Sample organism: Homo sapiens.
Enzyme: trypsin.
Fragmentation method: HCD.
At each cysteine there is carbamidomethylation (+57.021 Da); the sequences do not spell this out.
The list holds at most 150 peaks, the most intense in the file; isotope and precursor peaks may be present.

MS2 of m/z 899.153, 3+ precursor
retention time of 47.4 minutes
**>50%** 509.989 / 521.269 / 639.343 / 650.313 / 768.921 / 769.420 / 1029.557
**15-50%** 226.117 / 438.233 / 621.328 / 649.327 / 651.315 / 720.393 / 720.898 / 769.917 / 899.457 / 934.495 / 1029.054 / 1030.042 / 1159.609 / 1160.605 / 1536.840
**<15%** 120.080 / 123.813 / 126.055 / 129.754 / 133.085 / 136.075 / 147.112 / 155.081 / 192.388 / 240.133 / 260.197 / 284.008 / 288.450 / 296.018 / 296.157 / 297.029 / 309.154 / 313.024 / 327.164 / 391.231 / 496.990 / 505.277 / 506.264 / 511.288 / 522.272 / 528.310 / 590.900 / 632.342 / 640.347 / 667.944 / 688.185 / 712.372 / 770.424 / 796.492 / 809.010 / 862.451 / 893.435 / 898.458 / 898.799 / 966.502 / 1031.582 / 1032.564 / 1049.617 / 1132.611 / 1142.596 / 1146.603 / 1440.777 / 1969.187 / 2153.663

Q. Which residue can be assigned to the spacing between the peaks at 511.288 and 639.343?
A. The residue matching the gap of 128.055 is glutamine (Q), residue mass 128.059.

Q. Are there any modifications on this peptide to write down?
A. Yes (deamidation on N23).

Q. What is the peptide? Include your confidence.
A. PAASLAQPPTPQPPPVNGILVPN[+0.9840]GFSK [95%]

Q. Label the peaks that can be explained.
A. 120.080 imm F, 147.112 y(1), 226.117 QP internal, 240.133 b(3), 296.157 PPT internal, 309.154 b(4)-H2O, 327.164 b(4), 391.231 PPPV internal, 438.233 y(4), 505.277 PPPVN internal, 511.288 b(6), 521.269 PPTPQ internal, 522.272 PPTPQ internal M+1, 621.328 b(7)-H2O, 639.343 b(7), 640.347 b(7) M+1, 650.313 y(6), 651.315 y(6) M+1, 720.393 y(14)^2, 720.898 y(14)^2 M+1, 768.921 y(15)^2, 769.420 y(15)^2 M+1, 769.917 y(15)^2 M+2, 770.424 y(15)^2 M+3, 862.451 y(8), 934.495 b(10), 1029.054 y(20)^2, 1029.557 y(20)^2 M+1, 1032.564 y(10), 1142.596 b(12)-NH3, 1146.603 y(11), 1159.609 b(12), 1160.605 b(12) M+1, 1536.840 y(15)

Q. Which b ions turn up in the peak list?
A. b3, b4, b6, b7, b10 and b12.

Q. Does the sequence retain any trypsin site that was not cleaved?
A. Zero missed sites.

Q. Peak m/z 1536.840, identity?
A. That peak, m/z 1536.840, is y(15): the last 15 residues (PPPVNGILVPNGFSK), charge 1+.